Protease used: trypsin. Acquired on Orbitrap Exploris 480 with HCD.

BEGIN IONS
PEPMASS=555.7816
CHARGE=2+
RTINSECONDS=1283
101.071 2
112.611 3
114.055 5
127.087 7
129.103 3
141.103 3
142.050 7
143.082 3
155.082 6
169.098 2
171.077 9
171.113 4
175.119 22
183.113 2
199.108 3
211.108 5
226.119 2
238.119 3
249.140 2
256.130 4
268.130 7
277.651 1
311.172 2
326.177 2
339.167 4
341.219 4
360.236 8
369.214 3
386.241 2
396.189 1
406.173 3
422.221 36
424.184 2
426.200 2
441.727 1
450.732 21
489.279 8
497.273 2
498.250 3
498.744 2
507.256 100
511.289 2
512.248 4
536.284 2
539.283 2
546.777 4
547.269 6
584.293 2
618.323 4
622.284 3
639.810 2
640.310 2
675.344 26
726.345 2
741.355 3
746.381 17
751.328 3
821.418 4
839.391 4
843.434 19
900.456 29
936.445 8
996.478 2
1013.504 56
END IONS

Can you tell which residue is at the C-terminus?
R, that is, arginine.

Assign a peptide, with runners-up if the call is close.
PPGPSGEEGKR - 0.99

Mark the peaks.
507.256: y10^2+, 1013.504: y10, 675.344: y6, 175.119: y1, 360.236: y3, 489.279: y4, 936.445: b10, 127.087: internal-PG-CO, 155.082: internal-PG, 547.269: p-NH3^2+, 339.167: internal-PGPS, 546.777: p-H2O^2+, 618.323: y5, 751.328: b8, 622.284: b7, 498.250: y10-H2O^2+, 996.478: y10-NH3, 498.744: y10-NH3^2+, 396.189: internal-PGPSG

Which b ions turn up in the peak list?
b7, b8 and b10.

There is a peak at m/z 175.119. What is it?
The ion y1 accounts for m/z 175.119: the last residue (R), charge 1+.